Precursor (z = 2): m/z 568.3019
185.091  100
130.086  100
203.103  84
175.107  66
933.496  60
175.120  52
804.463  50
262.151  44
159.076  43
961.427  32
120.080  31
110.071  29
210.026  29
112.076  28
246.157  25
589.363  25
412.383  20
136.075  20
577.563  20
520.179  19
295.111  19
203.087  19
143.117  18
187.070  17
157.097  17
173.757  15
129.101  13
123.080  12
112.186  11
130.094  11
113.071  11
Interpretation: TTETNTLLSR
Certainty: 99%
Next best: none in contention
Formula: C46H82N14O19
Error: +1.0 ppm
Matched intensity: 46%
Bonds covered: 5 of 9
Measured neutral mass: 1134.589 Da
Fragment ions:
185.091  100 b2-H2O+
130.086  100 ?
203.103  84 b2+
175.107  66 a2+
933.496  60 y8+
175.120  52 y1+
804.463  50 y7+
262.151  44 y2+
159.076  43 ?
961.427  32 ?
120.080  31 ?
110.071  29 ?
210.026  29 ?
112.076  28 ?
246.157  25 ?
589.363  25 y5+
412.383  20 ?
136.075  20 ?
577.563  20 ?
520.179  19 ?
295.111  19 ?
203.087  19 ?
143.117  18 ?
187.070  17 ?
157.097  17 ?
173.757  15 ?
129.101  13 ?
123.080  12 ?
112.186  11 ?
130.094  11 ?
113.071  11 ?

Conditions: The sample was sourced from Synechococcus elongatus PCC 7942 = FACHB-805. Sample conditions: strain: PCC 7942; material: cells; genotype: sucrose export strain (CscB-SPS); extract: streptavidin-enriched biotinylated proteins; comparison: ManS-APEX2 bait versus parent strain without fusion. Enzyme: trypsin. MS used: Q Exactive. The software merged each recognised isotope cluster into one peak at charge 1.